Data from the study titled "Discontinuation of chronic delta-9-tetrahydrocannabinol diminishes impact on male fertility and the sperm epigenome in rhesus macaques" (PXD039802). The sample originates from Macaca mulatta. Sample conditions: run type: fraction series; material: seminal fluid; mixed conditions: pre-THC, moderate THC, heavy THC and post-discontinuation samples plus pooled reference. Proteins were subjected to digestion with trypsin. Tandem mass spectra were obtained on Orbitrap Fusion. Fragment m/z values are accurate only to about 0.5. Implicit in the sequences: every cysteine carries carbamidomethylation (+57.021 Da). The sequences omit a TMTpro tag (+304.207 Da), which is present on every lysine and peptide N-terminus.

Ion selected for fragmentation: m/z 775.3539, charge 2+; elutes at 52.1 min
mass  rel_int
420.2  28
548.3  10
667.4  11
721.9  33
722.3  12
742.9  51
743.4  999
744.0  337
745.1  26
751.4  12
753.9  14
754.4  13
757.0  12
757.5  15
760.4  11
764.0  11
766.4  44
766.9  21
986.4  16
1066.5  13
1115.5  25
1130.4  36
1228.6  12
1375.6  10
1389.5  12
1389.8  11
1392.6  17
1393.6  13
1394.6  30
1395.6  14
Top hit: DYCNEEIM(+15.99)R (confidence 98%)
Molecular formula: C57[13C]7H101N15[15N]2O23S2
Monoisotopic mass: 1548.6873 Da
Mass error: +3.8 ppm
Explained intensity: 63%
Bonds covered: 6 of 8
Order not shown by the fragments: Y2-C3, N4-E5
Peaks accounted for:
743.4	b3
766.4	prec-H2O++
1130.4	y8
420.2	b1
1115.5	b6
986.4	b5
1228.6	b7
1375.6	b8